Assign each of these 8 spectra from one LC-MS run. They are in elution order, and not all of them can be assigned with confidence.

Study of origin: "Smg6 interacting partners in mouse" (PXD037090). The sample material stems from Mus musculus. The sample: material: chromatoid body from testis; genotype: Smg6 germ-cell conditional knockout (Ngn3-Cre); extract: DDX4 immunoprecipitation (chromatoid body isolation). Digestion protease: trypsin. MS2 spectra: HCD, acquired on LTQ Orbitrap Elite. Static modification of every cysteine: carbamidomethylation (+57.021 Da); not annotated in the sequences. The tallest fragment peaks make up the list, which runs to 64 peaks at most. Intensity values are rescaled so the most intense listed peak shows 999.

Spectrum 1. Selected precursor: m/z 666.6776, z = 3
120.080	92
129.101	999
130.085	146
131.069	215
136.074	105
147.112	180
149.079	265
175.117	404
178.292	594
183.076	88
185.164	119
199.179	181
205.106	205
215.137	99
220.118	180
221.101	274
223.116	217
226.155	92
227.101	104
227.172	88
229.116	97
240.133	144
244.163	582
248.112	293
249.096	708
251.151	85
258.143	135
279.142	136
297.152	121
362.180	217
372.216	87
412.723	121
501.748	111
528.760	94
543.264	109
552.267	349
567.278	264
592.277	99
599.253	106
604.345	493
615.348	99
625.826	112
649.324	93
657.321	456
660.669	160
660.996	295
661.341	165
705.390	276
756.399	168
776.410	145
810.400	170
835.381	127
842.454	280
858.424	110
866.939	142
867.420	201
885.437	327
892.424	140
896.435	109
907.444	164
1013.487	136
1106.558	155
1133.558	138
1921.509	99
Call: QHLLEINHQEQQQQPK
Probability: 90%
Other possibilities: -
Molecular formula: C85H136N28O28; Mass error: +1.5 ppm; Species: Mus musculus
Interpreted peaks:
  129.101 y1-H2O
  130.085 y1-NH3
  147.112 y1
  226.155 y2-H2O
  244.163 y2
  248.112 b2-H2O
  249.096 b2-NH3
  362.180 b3-NH3
  372.216 y3
  567.278 y9-NH3(2+)
  660.669 precursor-H2O(3+)
  660.996 precursor-NH3(3+)
  756.399 y6
  810.400 y13(2+)
  858.424 y14-NH3(2+)
  866.939 y14(2+)
  867.420 y7-H2O
  885.437 y7
  1013.487 y8

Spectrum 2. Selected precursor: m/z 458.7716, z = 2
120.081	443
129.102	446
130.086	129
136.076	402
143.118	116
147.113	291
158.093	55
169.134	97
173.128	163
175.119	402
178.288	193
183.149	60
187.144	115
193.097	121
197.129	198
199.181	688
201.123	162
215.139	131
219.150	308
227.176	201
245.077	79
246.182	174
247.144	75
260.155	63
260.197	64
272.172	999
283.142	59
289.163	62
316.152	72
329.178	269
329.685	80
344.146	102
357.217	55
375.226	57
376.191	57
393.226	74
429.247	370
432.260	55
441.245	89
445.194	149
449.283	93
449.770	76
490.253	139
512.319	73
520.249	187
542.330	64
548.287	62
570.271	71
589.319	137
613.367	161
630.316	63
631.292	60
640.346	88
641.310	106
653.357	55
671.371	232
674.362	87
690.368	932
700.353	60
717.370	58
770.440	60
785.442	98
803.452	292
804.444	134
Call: ILTVDEVK
Probability: 99%
Other possibilities: -
Molecular formula: C41H73N9O14; Mass error: +1.0 ppm; Species: Mus musculus
Interpreted peaks:
  129.102 y1-H2O
  130.086 y1-NH3
  147.113 y1
  199.181 a2
  227.176 b2
  246.182 y2
  316.152 internal-TVD
  344.146 internal-VDE
  357.217 y3-H2O
  375.226 y3
  393.226 y7-H2O(2+)
  445.194 internal-TVDE
  449.770 precursor-H2O(2+)
  490.253 y4
  589.319 y5
  653.357 b6-H2O
  671.371 b6
  690.368 y6
  770.440 b7
  785.442 y7-H2O
  803.452 y7

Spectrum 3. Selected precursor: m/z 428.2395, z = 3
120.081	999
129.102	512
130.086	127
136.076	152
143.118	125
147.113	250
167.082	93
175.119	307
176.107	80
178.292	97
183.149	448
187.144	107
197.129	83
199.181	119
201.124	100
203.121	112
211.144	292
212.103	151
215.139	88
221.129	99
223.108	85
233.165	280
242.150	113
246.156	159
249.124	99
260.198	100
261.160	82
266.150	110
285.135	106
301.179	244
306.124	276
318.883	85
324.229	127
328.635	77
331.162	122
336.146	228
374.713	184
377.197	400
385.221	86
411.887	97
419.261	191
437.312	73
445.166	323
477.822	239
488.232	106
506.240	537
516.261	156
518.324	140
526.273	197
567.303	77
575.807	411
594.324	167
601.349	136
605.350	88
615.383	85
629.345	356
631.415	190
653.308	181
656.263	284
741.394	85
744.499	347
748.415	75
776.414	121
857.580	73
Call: FTAAEFEVLKK
Probability: 60%
Other possibilities: -
Interpreted peaks:
  120.081 immonium F
  129.102 y1-H2O
  130.086 y1-NH3
  147.113 y1
  221.129 a2
  249.124 b2

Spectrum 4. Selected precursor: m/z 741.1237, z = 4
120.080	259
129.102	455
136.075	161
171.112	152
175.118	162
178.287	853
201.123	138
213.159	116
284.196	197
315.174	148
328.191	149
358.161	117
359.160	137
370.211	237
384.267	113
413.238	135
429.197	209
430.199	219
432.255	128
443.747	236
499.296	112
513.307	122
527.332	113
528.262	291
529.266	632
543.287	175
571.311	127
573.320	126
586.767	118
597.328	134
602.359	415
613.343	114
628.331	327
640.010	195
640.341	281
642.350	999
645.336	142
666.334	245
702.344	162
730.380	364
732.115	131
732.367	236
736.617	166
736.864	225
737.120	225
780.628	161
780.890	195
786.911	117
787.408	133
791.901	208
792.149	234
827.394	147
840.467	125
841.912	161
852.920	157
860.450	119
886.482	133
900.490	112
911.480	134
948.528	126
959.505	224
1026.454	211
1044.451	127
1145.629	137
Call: EFSEHIDSVPTFLKSDKDFHGIGSIR
Probability: 90%
Other possibilities: -
Molecular formula: C133H201N35O42; Mass error: -0.4 ppm; Species: Mus musculus
Interpreted peaks:
  120.080 immonium F
  175.118 y1
  370.211 y7(2+)
  432.255 y4
  443.747 y8(2+)
  527.332 y5-H2O
  602.359 y6
  640.010 y17(3+)
  640.341 y17(3+) M+1
  666.334 y12(2+)
  730.380 y13(2+)
  736.617 precursor-H2O(4+)
  736.864 precursor-NH3(4+)
  737.120 precursor-NH3(4+) M+1
  786.911 y14(2+)
  787.408 y14(2+) M+1
  860.450 y15(2+)
  886.482 y8
  959.505 y17(2+)
  1026.454 b9-H2O
  1044.451 b9

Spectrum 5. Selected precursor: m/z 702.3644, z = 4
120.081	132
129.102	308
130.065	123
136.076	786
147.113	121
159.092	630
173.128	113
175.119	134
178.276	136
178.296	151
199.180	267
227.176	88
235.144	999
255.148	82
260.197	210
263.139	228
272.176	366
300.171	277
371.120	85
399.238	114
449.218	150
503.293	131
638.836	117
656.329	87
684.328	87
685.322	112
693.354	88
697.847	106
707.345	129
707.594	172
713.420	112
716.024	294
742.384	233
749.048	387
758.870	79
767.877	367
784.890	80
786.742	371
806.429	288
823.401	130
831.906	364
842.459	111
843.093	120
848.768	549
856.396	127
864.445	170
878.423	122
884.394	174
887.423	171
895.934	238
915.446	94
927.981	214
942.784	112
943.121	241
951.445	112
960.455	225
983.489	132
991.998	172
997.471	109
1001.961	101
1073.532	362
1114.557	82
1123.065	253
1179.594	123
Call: YVWLVYQQDKPLRCDEPILTNR
Probability: 99%
Other possibilities: -
Molecular formula: C127H196N34O36S; Mass error: +0.5 ppm; Species: Mus musculus
Interpreted peaks:
  136.076 immonium Y
  159.092 immonium W
  175.119 y1
  199.180 internal-IL-CO
  227.176 internal-IL
  235.144 a2
  263.139 b2
  272.176 internal-WL-CO
  300.171 internal-WL
  399.238 internal-VWL
  449.218 b3
  503.293 y4
  697.847 precursor-H2O(4+)
  713.420 y6
  716.024 y17(3+)
  742.384 y12(2+)
  749.048 y18(3+)
  786.742 y19(3+)
  806.429 y13(2+)
  842.459 y7
  848.768 y20(3+)
  927.981 y15(2+)
  983.489 y16-NH3(2+)
  991.998 y16(2+)
  1073.532 y17(2+)
  1114.557 y18-NH3(2+)
  1123.065 y18(2+)
  1179.594 y19(2+)

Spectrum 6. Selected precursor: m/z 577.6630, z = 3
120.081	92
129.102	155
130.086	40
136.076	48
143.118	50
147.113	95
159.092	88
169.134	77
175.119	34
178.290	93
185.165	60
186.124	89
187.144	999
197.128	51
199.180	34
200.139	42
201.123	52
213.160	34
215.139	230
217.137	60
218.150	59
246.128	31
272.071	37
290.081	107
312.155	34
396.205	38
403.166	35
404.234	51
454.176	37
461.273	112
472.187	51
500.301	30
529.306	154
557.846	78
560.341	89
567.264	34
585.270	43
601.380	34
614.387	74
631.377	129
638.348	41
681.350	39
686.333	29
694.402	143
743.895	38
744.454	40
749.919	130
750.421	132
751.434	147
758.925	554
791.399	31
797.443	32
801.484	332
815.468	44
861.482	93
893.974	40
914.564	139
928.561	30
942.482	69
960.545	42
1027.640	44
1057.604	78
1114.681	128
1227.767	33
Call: TIECISLIGLAVGKEK
Probability: 99%
Other possibilities: -
Molecular formula: C76H135N19O24S; Mass error: +1.4 ppm; Species: Mus musculus
Interpreted peaks:
  129.102 y1-H2O
  130.086 y1-NH3
  147.113 y1
  186.124 internal-GK
  187.144 a2
  197.128 b2-H2O
  201.123 internal-IS
  215.139 b2
  272.071 internal-EC-H2O
  290.081 internal-EC
  403.166 internal-IEC
  461.273 y4
  557.846 y11(2+)
  560.341 y5
  614.387 y12(2+)
  631.377 y6
  694.402 y13(2+)
  744.454 y7
  749.919 y14-H2O(2+)
  750.421 y14-H2O(2+) M+1
  758.925 y14(2+)
  801.484 y8
  815.468 y15(2+)
  914.564 y9
  1027.640 y10
  1114.681 y11
  1227.767 y12

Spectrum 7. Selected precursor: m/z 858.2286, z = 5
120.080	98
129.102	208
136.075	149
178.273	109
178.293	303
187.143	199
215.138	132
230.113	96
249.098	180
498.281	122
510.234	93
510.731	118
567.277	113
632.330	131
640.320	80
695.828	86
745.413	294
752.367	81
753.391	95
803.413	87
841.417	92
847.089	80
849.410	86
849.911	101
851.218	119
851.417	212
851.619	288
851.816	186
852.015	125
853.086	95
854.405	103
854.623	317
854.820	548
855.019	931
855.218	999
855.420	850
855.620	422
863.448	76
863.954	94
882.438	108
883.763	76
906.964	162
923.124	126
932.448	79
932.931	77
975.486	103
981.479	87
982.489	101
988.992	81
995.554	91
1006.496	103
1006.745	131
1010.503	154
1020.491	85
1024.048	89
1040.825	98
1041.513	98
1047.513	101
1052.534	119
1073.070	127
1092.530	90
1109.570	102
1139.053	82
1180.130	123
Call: QHVEHYDKIQELTQMLQESHSSLVSTNEHLLQELSR
Probability: 60%
Other possibilities: -
Interpreted peaks:
  136.075 immonium Y
  249.098 b2-NH3
  498.281 y8(2+)
  510.234 b8-H2O(2+)
  510.731 b8-NH3(2+)
  567.277 b9-NH3(2+)
  632.330 y5
  695.828 b11-NH3(2+)
  745.413 y6
  752.367 b12-NH3(2+)
  854.623 precursor-H2O(5+)
  854.820 precursor-NH3(5+)
  855.019 precursor-NH3(5+) M+1
  855.218 precursor-NH3(5+) M+2
  855.420 precursor-NH3(5+) M+3
  863.448 y15(2+)
  863.954 y15(2+) M+1
  883.763 b22(3+)
  906.964 y16(2+)
  923.124 y24(3+)
  932.448 b15-NH3(2+)
  975.486 y17(2+)
  988.992 b16-NH3(2+)
  995.554 y8
  1010.503 y18-NH3(2+)
  1139.053 y20-NH3(2+)

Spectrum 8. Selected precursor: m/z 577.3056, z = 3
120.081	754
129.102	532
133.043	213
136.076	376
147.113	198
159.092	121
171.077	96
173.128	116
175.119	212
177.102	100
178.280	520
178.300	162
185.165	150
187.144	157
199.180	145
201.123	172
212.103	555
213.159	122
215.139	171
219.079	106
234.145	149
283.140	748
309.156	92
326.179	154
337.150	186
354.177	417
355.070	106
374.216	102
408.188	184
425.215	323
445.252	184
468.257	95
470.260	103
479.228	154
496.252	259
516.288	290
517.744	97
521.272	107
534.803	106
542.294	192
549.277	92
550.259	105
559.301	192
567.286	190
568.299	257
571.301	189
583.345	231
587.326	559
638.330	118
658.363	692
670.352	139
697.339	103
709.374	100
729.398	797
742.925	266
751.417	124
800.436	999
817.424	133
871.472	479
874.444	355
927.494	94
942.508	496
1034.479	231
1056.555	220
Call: IGLVEALCGFQFTFK
Probability: 99%
Other possibilities: -
Molecular formula: C82H124N18O21S; Mass error: +2.3 ppm; Species: Mus musculus
Interpreted peaks:
  120.081 immonium F
  129.102 y1-H2O
  133.043 immonium C(cam)
  147.113 y1
  517.744 y8(2+)
  542.294 y4
  571.301 precursor-H2O(3+)
  583.345 b6
  670.352 y5
  817.424 y6
  874.444 y7
  1034.479 y8